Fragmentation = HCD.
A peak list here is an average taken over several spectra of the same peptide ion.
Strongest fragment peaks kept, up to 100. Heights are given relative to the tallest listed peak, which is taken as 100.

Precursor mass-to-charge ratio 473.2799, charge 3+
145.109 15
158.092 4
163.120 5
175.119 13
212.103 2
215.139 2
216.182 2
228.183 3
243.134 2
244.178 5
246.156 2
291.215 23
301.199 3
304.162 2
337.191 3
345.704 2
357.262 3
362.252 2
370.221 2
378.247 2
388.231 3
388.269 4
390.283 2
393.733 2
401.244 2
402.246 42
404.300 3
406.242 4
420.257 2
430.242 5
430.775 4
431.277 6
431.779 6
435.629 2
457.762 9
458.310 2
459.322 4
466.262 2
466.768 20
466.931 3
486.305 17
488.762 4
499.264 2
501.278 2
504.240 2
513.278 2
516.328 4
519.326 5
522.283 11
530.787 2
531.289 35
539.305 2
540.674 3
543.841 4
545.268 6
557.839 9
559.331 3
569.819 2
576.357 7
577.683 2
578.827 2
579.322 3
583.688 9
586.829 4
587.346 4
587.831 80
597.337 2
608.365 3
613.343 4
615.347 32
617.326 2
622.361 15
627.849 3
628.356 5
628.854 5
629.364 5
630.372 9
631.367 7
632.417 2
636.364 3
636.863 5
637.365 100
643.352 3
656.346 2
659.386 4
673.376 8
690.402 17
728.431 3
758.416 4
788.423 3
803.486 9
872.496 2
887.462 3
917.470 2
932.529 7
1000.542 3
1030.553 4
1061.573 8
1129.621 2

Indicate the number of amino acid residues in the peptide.
Its length is 9 residues.

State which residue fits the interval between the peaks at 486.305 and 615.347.
The difference is 129.042, which corresponds to glutamate (E), residue mass 129.043.

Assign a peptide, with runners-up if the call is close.
[+144.1021]-VIEEINK[+144.1021]ER [confident]

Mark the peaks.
[(145.11, "cleaved tag"), (158.09, "y1-NH3"), (175.12, "y1"), (215.14, "int IE-CO"), (216.18, "a1"), (243.13, "int IE"), (244.18, "b1"), (304.16, "y2"), (337.19, "y4-NH3^2+"), (345.70, "y4^2+"), (357.26, "b2"), (393.73, "y5-NH3^2+"), (402.25, "y5^2+"), (457.76, "y6-H2O^2+"), (458.31, "a3"), (466.77, "y6^2+"), (486.31, "b3"), (522.28, "y7-H2O^2+"), (531.29, "y7^2+"), (557.84, "b7^2+"), (559.33, "y3-NH3"), (576.36, "y3"), (578.83, "y8-H2O^2+"), (579.32, "y8-NH3^2+"), (587.35, "a4"), (587.83, "y8^2+"), (597.34, "b4-H2O"), (615.35, "b4"), (622.36, "b8^2+"), (673.38, "y4-NH3"), (690.40, "y4"), (728.43, "b5"), (803.49, "y5"), (932.53, "y6"), (1061.57, "y7")]

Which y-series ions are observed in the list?
y1, y2, y3, y4, y5, y6, y7 and y8.

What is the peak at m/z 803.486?
Ion y5 is the peak at m/z 803.486: the last 5 residues (INKER), charge 1+.

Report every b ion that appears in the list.
b1, b2, b3, b4, b5, b7 and b8.